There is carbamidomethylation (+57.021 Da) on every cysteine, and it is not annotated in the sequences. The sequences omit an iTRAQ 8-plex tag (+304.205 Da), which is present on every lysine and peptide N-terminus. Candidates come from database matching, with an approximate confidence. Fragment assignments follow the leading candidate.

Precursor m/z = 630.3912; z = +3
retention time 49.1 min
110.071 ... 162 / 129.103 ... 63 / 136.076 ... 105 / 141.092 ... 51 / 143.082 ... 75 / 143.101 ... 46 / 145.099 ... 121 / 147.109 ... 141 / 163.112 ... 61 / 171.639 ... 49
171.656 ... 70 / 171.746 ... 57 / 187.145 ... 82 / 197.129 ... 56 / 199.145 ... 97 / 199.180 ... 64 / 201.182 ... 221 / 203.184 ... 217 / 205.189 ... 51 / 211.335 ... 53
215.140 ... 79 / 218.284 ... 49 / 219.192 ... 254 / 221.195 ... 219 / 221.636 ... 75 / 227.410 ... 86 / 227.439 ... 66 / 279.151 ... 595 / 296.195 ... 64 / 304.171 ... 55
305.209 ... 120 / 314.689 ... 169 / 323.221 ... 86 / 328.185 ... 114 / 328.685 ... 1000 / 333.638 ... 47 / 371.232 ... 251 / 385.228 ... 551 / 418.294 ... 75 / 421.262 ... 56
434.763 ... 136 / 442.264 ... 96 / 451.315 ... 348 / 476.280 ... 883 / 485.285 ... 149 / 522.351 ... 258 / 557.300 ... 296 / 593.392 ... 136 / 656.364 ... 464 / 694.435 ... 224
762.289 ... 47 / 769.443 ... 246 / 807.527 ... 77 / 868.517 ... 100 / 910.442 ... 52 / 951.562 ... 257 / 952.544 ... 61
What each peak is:
451.315 y(1) +K
522.351 y(2) +A
593.392 y(3) +A
694.435 y(4) +T
807.527 y(5) +I
442.264 b(1) +H
221.636 b(1) 2+
557.300 b(2) +D
279.151 b(2) 2+
656.364 b(3) +V
328.685 b(3) 2+
769.443 b(4) +I
385.228 b(4) 2+
868.517 b(5) +V
434.763 b(5) 2+
485.285 b(6) 2+ +T
951.562 b(6)-H2O
476.280 b(6)-H2O 2+
143.082 int(AA)
187.145 int(TI-CO)
197.129 int(TI-H2O)
215.140 int(TI)
328.185 int(DVI)
110.071 immonium H
305.209 cleaved tag
Peptide call: HDVIVTIITAAK
Certainty: 99%
Theoretical neutral mass: 1888.1607 Da | Mass error: -4.7 ppm | Share of listed intensity explained: 68% | Bonds covered: 11 of 11 | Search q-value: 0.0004 | Protein: PDS5 cohesin associated factor A (PDS5A, A0A452G6A0) | Taxon: Capra hircus | Observed mass: 1888.152 Da | Residues whose order the peaks leave open: none

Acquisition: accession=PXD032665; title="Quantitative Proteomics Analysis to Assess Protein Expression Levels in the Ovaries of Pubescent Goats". The analysed material came from Capra hircus. Sample details: strain: Anhui white goat; material: ovary; itraq mix: prepubertal and pubertal ovaries. The proteins had been digested by trypsin. Spectra were acquired on Q Exactive HF.